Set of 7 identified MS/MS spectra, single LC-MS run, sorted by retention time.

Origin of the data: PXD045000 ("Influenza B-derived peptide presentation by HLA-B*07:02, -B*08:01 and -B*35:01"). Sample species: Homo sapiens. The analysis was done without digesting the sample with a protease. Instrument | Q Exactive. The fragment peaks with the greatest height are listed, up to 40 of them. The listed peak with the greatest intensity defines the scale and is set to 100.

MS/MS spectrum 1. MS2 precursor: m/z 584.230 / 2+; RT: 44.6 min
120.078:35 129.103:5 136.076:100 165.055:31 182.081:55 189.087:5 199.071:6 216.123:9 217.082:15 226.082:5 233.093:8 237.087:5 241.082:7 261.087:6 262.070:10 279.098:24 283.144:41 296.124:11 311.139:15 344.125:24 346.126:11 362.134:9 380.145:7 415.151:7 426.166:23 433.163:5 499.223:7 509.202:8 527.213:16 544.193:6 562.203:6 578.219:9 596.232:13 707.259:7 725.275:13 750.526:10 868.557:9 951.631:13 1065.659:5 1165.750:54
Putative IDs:
  FYDTSEENY	99%
PTMs: none; Protein's organism: Homo sapiens; Observed mass: 1166.445 Da
Marked peaks: 182.08 y1; 296.12 y2; 311.14 b2; 426.17 b3; 527.21 b4; 279.10 y2-NH3; 509.20 b4-H2O; 596.23 b5-H2O; 725.28 b6-H2O; 283.14 a2; 189.09 int TS; 199.07 int DT-H2O; 217.08 int DT; 346.13 int SEE; 362.13 int YDT-H2O; 380.15 int YDT; 136.08 imm Y

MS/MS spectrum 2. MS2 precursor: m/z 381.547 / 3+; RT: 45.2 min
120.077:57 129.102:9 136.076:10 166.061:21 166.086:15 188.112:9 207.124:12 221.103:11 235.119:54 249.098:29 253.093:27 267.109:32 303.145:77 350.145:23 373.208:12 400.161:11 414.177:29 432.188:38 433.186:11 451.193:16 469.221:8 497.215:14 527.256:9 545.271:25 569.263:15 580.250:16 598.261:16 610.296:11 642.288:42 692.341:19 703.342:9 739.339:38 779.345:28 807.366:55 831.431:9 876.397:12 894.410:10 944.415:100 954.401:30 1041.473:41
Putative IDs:
  TPIKDLTAHF	90%
PTMs: none; Protein's organism: Homo sapiens; Observed mass: 1141.619 Da
Marked peaks: 166.09 y1; 303.15 y2; 703.34 y6; 831.43 y7
Likely interfering peptide: TPHDFIEHF, charge 3, m/z 381.52; its peaks: 432.19 y3; 451.19 b4; 545.27 y4; 598.26 b5; 692.34 y5; 807.37 y6; 1041.47 y8

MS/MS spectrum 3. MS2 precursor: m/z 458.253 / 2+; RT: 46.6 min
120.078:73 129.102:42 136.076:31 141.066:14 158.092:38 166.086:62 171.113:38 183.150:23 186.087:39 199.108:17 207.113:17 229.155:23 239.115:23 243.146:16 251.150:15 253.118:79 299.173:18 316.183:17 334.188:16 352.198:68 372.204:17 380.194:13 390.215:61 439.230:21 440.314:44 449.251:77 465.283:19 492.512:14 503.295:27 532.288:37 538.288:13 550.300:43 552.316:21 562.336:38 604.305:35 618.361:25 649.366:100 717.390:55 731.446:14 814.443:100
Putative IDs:
  TPITHISF	99%
PTMs: none; Protein's organism: Homo sapiens; Observed mass: 914.491 Da
Marked peaks: 166.09 y1; 253.12 y2; 604.31 y5; 717.39 y6; 814.44 y7; 199.11 b2; 550.30 b5; 532.29 b5-H2O; 171.11 a2; 239.12 int TH; 251.15 int HI; 334.19 int ITH-H2O; 352.20 int ITH; 439.23 int THIS; 449.25 int PITH; 465.28 int ITHI; 562.34 int PITHI; 649.37 int PITHIS; 120.08 imm F

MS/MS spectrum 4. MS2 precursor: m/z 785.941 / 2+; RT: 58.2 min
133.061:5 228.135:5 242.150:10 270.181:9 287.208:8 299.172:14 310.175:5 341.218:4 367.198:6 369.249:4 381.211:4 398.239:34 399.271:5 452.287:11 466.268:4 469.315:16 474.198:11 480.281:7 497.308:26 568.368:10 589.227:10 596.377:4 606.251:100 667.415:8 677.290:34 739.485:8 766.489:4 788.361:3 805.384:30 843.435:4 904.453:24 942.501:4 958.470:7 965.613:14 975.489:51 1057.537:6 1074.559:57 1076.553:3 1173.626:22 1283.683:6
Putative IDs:
  VGLQVVAVKAPGFGDN	99%
PTMs: none; Protein's organism: Homo sapiens; Observed mass: 1569.867 Da
Marked peaks: 133.06 y1; 606.25 y6; 677.29 y7; 805.38 y8; 904.45 y9; 975.49 y10; 1074.56 y11; 1173.63 y12; 270.18 b3; 398.24 b4; 497.31 b5; 596.38 b6; 667.42 b7; 766.49 b8; 965.61 b10; 589.23 y6-NH3; 788.36 y8-NH3; 958.47 y10-NH3; 1057.54 y11-NH3; 1283.68 y13-H2O; 381.21 b4-NH3; 480.28 b5-NH3; 469.32 a5; 228.14 int QV; 242.15 int LQ; 299.17 int GLQ; 341.22 int LQV; 369.25 int VVAV; 474.20 int PGFGD

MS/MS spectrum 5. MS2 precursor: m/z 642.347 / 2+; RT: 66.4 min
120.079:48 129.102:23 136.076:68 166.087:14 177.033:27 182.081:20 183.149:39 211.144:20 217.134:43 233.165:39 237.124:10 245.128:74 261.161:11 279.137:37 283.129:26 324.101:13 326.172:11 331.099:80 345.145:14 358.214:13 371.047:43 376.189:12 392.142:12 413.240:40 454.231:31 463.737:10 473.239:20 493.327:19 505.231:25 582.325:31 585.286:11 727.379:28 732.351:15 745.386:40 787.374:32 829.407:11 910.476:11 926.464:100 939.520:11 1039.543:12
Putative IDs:
  FPIPDLQKYY	90%
PTMs: none; Protein's organism: Homo sapiens; Observed mass: 1282.679 Da
Marked peaks: 182.08 y1; 345.15 y2; 473.24 y3; 829.41 y6; 926.46 y7; 463.74 y7++; 1039.54 y8; 245.13 b2; 358.21 b3; 939.52 b8; 217.13 a2; 326.17 int IPD; 454.23 int PDLQ; 582.33 int PDLQK; 745.39 int PDLQKY; 120.08 imm F; 136.08 imm Y

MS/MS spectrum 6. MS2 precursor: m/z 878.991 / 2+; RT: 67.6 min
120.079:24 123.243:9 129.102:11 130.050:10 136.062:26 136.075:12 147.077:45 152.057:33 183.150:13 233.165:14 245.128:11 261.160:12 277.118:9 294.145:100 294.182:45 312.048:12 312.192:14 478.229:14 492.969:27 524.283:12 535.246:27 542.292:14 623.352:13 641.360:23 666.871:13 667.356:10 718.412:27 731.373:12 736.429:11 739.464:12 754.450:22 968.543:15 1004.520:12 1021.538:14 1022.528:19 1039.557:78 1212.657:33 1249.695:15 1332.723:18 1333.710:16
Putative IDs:
  ENGKLVINGNPITIFQ	90%
PTMs: none; Protein's organism: Homo sapiens; Observed mass: 1755.967 Da
Marked peaks: 147.08 y1; 294.15 y2; 718.41 y6; 542.29 b5; 641.36 b6; 754.45 b7; 1039.56 b10; 1249.70 b12; 130.05 y1-NH3; 277.12 y2-NH3; 524.28 b5-H2O; 623.35 b6-H2O; 736.43 b7-H2O; 1021.54 b10-H2O; 1022.53 b10-NH3; 1332.72 b13-H2O; 1333.71 b13-NH3; 666.87 b13-H2O++; 667.36 b13-NH3++; 233.17 int IF-CO; 261.16 int IF; 294.18 int PIT-H2O; 312.19 int PIT; 120.08 imm F

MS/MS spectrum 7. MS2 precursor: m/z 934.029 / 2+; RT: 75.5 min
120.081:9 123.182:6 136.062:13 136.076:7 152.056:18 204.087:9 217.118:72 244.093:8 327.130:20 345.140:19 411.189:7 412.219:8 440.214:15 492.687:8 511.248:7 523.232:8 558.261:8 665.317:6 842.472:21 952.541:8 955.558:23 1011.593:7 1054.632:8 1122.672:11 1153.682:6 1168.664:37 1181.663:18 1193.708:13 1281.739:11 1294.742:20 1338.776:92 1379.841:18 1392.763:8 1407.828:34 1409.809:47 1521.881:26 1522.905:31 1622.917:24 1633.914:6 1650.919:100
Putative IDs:
  DAGTIAGLNVLRIINEPT	90%
PTMs: none; Protein's organism: Homo sapiens; Observed mass: 1866.043 Da
Marked peaks: 217.12 y2; 842.47 y7; 955.56 y8; 1054.63 y9; 1168.66 y10; 1281.74 y11; 1338.78 y12; 1409.81 y13; 1522.91 y14; 244.09 b3; 345.14 b4; 1181.66 b12; 1294.74 b13; 1407.83 b14; 1521.88 b15; 1650.92 b16; 327.13 b4-H2O; 440.21 b5-H2O; 511.25 b6-H2O; 1379.84 a14; 1622.92 a16